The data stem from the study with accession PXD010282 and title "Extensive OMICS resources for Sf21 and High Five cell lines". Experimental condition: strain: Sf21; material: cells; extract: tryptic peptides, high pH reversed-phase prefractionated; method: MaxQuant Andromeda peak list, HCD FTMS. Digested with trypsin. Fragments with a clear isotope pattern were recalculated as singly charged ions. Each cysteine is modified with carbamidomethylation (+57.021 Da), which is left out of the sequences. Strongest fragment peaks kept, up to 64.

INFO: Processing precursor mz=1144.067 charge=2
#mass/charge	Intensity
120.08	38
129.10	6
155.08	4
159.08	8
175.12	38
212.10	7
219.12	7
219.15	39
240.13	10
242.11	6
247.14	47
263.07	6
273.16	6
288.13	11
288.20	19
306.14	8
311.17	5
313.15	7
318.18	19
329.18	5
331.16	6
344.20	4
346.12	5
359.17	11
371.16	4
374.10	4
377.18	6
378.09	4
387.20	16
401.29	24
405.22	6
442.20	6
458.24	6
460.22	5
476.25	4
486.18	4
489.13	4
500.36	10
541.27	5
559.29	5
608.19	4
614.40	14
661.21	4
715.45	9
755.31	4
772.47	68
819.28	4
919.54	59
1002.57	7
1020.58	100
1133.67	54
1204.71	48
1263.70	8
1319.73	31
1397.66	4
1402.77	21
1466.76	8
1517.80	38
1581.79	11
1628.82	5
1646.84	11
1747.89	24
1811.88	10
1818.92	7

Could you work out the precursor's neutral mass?
Taking the proton mass 1.00728 off the m/z and then multiplying by 2 gives 2286.119 Da.

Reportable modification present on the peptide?
Yes. Modification entry: oxidation on M9.

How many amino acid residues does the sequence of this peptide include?
21 residues in total.

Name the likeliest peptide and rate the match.
VFASATEDM[+15.9949]DALTFGTNVLLR 99%

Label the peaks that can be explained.
immonium F (120.08), int AS (159.08), y1 (175.12), a2 (219.15), b2 (247.14), int DM[+15.9949] (263.07), int FAS-H2O (288.13), y2 (288.20), int FAS (306.14), b3 (318.18), int ASAT (331.16), int TED (346.12), int FASA (377.18), b4-H2O (387.20), y3 (401.29), b4 (405.22), b5-H2O (458.24), b5 (476.25), y4 (500.36), b6-H2O (559.29), y5 (614.40), y6 (715.45), y7 (772.47), y8 (919.54), y9-H2O (1002.57), y9 (1020.58), y10 (1133.67), y11 (1204.71), y12 (1319.73), y13-CH4SO (1402.77), y13 (1466.76), y14-CH4SO (1517.80), y14 (1581.79), y15-CH4SO (1646.84), y16-CH4SO (1747.89), y16 (1811.88), y17-CH4SO (1818.92)

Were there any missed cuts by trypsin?
Zero.

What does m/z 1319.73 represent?
The peak at m/z 1319.73 belongs to y12, i.e. the last 12 residues (DALTFGTNVLLR), charge 1+.

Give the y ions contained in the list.
y1, y2, y3, y4, y5, y6, y7, y8, y9, y10, y11, y12, y13, y14 and y16.

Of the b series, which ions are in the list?
b2, b3, b4 and b5.